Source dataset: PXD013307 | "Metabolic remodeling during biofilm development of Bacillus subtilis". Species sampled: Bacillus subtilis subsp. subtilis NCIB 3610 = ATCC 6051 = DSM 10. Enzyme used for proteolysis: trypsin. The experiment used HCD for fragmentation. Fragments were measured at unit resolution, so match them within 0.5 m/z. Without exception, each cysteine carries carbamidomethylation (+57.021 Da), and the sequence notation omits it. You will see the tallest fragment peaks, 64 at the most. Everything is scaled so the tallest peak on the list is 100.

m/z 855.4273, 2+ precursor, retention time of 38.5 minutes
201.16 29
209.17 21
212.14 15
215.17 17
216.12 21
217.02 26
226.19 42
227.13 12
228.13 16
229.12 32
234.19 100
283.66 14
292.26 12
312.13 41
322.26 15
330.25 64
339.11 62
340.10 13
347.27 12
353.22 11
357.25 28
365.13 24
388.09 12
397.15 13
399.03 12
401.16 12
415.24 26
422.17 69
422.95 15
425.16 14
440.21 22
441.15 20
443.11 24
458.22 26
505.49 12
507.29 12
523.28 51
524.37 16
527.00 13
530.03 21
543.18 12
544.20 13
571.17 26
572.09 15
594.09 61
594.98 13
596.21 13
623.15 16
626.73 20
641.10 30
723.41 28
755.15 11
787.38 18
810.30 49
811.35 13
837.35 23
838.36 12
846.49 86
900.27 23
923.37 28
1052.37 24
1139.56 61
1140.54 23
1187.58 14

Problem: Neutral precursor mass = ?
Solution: Applying (m/z − 1.00728) × 2 yields 1708.840 Da.

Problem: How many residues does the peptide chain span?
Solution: Number of residues: 16.

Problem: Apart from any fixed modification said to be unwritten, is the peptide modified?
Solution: The answer is no.

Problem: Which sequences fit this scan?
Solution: KPMTLSELSEATGMSK 99%

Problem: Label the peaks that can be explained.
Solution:
- 209.17: b2-NH3
- 216.12: y2-H2O
- 217.02: y2-NH3
- 226.19: b2
- 234.19: y2
- 339.11: b3-H2O
- 357.25: b3
- 365.13: y3
- 422.17: y4
- 440.21: b4-H2O
- 458.22: b4
- 523.28: y5
- 524.37: y5 M+1
- 527.00: y10++
- 543.18: a5
- 571.17: b5
- 594.09: y6
- 594.98: y6 M+1
- 723.41: y7
- 787.38: b7
- 810.30: y8
- 811.35: y8 M+1
- 846.49: parent-H2O++
- 900.27: b8
- 923.37: y9
- 1052.37: y10
- 1139.56: y11
- 1140.54: y11 M+1
- 1187.58: b11

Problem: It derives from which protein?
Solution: HTH-type transcriptional repressor OpcR (opcR, O34709), residues 45 to 60.

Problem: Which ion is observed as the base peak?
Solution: Peak m/z 234.19 -> y2: the last 2 residues (SK), charge 1+.